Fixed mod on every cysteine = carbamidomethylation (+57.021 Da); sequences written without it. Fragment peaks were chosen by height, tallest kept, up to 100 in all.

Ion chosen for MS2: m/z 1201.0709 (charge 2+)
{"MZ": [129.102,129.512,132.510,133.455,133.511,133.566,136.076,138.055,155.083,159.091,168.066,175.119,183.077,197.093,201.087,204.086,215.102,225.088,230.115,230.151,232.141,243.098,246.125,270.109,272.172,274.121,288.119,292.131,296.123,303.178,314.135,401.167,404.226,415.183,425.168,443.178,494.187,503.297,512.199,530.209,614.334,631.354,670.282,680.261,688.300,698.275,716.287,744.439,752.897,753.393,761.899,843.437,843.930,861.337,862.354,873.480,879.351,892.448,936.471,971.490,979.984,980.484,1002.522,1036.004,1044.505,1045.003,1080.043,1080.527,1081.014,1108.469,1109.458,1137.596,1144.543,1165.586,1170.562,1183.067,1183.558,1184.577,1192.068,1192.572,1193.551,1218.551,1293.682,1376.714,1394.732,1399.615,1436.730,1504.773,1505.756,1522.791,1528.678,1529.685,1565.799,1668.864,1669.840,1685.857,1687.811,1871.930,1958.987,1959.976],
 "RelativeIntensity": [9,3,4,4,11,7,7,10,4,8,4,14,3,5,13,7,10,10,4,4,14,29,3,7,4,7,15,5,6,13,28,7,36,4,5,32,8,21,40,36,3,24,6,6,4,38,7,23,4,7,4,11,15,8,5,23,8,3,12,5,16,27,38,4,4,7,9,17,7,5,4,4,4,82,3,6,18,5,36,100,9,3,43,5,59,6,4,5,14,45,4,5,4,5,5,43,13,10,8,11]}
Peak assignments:
m/z 175.119: y1 +R
m/z 232.141: y2 +G
m/z 303.178: y3 +A
m/z 404.226: y4 +T
m/z 503.297: y5 +V
m/z 631.354: y6 +Q
m/z 744.439: y7 +L
m/z 873.480: y8 +E
m/z 1002.522: y9 +E
m/z 1165.586: y10 +Y
m/z 1293.682: y11 +K
m/z 1394.732: y12 +T
m/z 1522.791: y13 +Q
m/z 761.899: y13(2+)
m/z 1685.857: y14 +Y
m/z 843.437: y14(2+)
m/z 1871.930: y15 +W
m/z 936.471: y15(2+)
m/z 979.984: y16(2+) +S
m/z 1044.505: y17(2+) +E
m/z 1144.543: y19(2+) +EA
m/z 243.098: b2 +[Acetyl]-AE
m/z 314.135: b3 +A
m/z 443.178: b4 +E
m/z 530.209: b5 +S
m/z 716.287: b6 +W
m/z 879.351: b7 +Y
m/z 1108.469: b9 +QT
m/z 1399.615: b11 +KY
m/z 1528.678: b12 +E
m/z 1376.714: y12-18
m/z 1504.773: y13-18
m/z 1505.756: y13-17
m/z 752.897: y13-18(2+)
m/z 753.393: y13-17(2+)
m/z 1036.004: y17-17(2+)
m/z 225.088: b2-18
m/z 296.123: b3-18
m/z 425.168: b4-18
m/z 512.199: b5-18
m/z 698.275: b6-18
m/z 861.337: b7-18
m/z 1218.551: b10-18
m/z 215.102: a2
m/z 415.183: a4
m/z 688.300: a6
m/z 1192.068: precursor-18(2+)
m/z 183.077: internal EA-18
m/z 201.087: internal EA
m/z 230.115: internal QT
m/z 230.151: internal TK
m/z 246.125: internal SW-28
m/z 270.109: internal AES-18
m/z 274.121: internal SW
m/z 288.119: internal AES
m/z 292.131: internal YQ
m/z 136.076: imm(Y)
m/z 159.091: imm(W)
m/z 980.484: y16(2+) M+1
m/z 1045.003: y17(2+) M+1
m/z 1529.685: b12 M+1
Candidates, best first: {"[Acetyl]-AEAESWYQTKYEELQVTAGR": 0.85}
PTMs: acetylation on the N-terminus; Calculated mass: 2400.1234 Da; Error: +1.6 ppm; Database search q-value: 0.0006; Neutral mass: 2400.127 Da

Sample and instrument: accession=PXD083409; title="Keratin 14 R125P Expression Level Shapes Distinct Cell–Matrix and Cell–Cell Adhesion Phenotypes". This sample is of Homo sapiens origin. Conditions of this sample: material: integrin adhesion complexes from keratinocytes; time: 72 h culture; extract: DTBP-crosslinked integrin adhesion complex isolation, in-gel trypsin digestion. Digestion: trypsin. Instrument used: Q Exactive HF.